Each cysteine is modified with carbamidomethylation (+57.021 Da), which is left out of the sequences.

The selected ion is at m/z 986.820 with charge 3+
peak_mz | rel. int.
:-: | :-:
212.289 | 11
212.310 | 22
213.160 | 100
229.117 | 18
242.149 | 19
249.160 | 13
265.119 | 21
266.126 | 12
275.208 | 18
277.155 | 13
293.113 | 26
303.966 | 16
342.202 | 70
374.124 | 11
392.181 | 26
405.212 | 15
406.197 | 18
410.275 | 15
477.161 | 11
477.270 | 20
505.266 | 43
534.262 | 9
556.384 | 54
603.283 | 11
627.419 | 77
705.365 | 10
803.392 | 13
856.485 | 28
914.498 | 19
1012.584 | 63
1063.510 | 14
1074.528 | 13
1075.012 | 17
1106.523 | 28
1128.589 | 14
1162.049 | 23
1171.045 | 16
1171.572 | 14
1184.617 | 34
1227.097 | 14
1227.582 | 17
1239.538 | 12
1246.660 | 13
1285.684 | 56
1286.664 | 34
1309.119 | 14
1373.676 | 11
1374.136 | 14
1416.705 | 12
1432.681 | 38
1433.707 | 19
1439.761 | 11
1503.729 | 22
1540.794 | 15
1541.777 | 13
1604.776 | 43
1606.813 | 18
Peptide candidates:
- IVEYLQ[+0.9840]SYDEITAM[+15.9949]TGDGVNDAPALKK [60%]
- IVEYLQSYDEITAM[+15.9949]TGDGVNDAPALKK selected as M+1 [35%]
A deamidated peptide is hard to tell from a heavier isotope of the unmodified one.
Source protein: Sarcoplasmic/endoplasmic reticulum calcium ATPase 1 (Atp2a1, Q8R429) | Species: Mus musculus | Observed mass: 2957.438 Da
Marked peaks for the first candidate: 213.160 b2, 229.117 internal VE, 249.160 internal YL-CO, 265.119 internal EY-CO, 275.208 y2, 277.155 internal YL, 293.113 internal EY, 342.202 b3, 392.181 internal VEY, 406.197 internal EYL, 410.275 internal PALK, 477.270 a4, 505.266 b4, 556.384 y5, 627.419 y6, 856.485 y8, 1012.584 y10, 1074.528 y21-CH4SO++, 1106.523 y21++, 1162.049 y22-H2O++, 1171.045 y22++, 1184.617 y12, 1227.582 y23++, 1285.684 y13, 1309.119 y24++, 1503.729 y15, 1540.794 y16-CH4SO, 1604.776 y16

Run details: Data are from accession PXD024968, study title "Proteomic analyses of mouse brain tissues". Sample organism: Mus musculus. The digest was prepared with trypsin. Instrument and fragmentation method: Q Exactive HF, HCD.